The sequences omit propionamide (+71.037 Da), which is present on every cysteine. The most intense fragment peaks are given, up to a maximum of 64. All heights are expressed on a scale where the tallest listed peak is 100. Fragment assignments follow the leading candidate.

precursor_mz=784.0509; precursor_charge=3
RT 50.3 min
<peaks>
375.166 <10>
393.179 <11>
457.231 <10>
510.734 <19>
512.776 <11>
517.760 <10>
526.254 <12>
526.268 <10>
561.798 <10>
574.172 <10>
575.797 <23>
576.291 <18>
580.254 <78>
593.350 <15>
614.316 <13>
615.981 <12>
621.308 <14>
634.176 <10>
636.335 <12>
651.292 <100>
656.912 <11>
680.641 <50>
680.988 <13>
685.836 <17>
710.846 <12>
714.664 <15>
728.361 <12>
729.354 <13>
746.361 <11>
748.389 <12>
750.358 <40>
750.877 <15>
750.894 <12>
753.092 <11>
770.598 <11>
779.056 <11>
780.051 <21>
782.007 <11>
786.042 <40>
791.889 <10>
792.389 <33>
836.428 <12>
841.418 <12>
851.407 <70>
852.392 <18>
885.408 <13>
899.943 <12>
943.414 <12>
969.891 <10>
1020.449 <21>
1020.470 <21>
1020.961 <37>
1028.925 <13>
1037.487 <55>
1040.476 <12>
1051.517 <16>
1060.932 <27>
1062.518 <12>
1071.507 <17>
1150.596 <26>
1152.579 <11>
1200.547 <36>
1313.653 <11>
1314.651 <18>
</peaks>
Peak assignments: y6 (651.292), y5 (580.254), y8 (851.407), y9 (1037.487), y7 (750.358), y10 (1200.547), b13-NH3 2+ (792.389), b10 (1150.596), b10 2+ (575.797), y9-NH3 (1020.449), y9-NH3 2+ (510.734), b11 iso1 (1314.651), b9 (1051.517), b5 (593.350), b14-H2O 2+ (841.418), b7 (836.428), b11 (1313.653), b9 2+ (526.268), b13-H2O 2+ (791.889)
Candidates:
- ILHQTQDSQVYWTVACGSSR (90%)
Matched intensity: 47%
Cleavages seen: 9 of 19
Protein: TBC1 domain family member 9B (TBC1D9B, Q66K14)
Residues: 61-80
Measured neutral mass: 2349.131 Da

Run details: Source species: Homo sapiens. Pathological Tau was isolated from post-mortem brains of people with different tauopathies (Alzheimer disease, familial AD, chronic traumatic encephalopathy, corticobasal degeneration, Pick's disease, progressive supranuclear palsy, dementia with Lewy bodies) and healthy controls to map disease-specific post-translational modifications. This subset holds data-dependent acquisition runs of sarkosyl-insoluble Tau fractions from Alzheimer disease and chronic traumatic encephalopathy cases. The sample: material: cerebral cortex; clinical group: chronic traumatic encephalopathy; extract: sarkosyl-insoluble fraction. Digested with trypsin. The mass spectrometer was timsTOF Pro.